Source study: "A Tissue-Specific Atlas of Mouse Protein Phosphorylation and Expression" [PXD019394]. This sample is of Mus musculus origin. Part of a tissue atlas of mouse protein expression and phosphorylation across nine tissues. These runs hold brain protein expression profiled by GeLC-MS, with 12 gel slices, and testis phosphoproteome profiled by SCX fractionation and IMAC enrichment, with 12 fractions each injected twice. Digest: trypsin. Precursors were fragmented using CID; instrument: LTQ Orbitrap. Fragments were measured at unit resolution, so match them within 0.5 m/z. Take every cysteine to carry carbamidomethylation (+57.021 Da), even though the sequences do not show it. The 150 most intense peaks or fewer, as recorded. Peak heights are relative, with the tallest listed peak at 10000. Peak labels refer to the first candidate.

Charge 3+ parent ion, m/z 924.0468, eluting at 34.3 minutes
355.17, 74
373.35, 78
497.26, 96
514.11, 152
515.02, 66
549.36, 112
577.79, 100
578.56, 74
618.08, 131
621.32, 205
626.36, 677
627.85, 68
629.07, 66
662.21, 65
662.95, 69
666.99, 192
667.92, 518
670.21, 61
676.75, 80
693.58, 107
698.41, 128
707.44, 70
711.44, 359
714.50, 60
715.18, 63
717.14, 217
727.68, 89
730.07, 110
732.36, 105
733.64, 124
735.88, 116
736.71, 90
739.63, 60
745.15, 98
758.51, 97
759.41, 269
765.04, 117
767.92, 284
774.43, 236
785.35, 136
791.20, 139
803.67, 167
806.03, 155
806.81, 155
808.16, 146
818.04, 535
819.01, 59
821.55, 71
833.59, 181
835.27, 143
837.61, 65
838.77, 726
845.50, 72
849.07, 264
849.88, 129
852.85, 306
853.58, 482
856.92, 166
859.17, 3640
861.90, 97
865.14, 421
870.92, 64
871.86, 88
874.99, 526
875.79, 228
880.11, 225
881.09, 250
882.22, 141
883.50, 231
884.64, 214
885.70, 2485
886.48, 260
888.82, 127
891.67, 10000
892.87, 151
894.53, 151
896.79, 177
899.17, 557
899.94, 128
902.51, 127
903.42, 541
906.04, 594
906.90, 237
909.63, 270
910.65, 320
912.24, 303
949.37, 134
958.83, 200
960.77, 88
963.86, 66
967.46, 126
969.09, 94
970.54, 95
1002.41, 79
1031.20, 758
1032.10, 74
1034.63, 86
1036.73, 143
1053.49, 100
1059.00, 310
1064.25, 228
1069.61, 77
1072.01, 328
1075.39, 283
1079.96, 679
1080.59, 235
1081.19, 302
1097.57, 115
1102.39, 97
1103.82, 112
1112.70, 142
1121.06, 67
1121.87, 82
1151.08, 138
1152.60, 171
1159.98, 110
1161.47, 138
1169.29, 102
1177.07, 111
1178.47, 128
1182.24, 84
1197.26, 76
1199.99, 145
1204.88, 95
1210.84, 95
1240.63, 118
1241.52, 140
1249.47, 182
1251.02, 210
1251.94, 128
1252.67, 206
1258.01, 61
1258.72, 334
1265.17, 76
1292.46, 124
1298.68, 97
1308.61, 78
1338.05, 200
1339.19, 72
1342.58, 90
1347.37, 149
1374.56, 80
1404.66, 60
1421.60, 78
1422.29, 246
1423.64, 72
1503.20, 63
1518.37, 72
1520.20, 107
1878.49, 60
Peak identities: y12²⁺ at 626.36, y13-H3PO4²⁺ at 667.92, b11-H3PO4²⁺ at 711.44, y13²⁺ at 717.14, y6 at 759.41, y14²⁺ at 774.43, b15-H3PO4²⁺ at 885.70, p-H3PO4³⁺ at 891.67, y8 at 903.42, b14²⁺ at 906.04, y19-H3PO4²⁺ at 1031.20, y19²⁺ at 1079.96
Candidates:
1) WDET[Phospho]PKTERDT[Phospho]PGHGSGWAETPR (prob. 0.98)
Chemical formula: C112H166N34O45P2; Theoretical neutral mass: 2769.1222 Da; Error: -1.3 ppm; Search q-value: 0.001; From protein: Splicing factor 3B subunit 1 (Sf3b1, Q99NB9)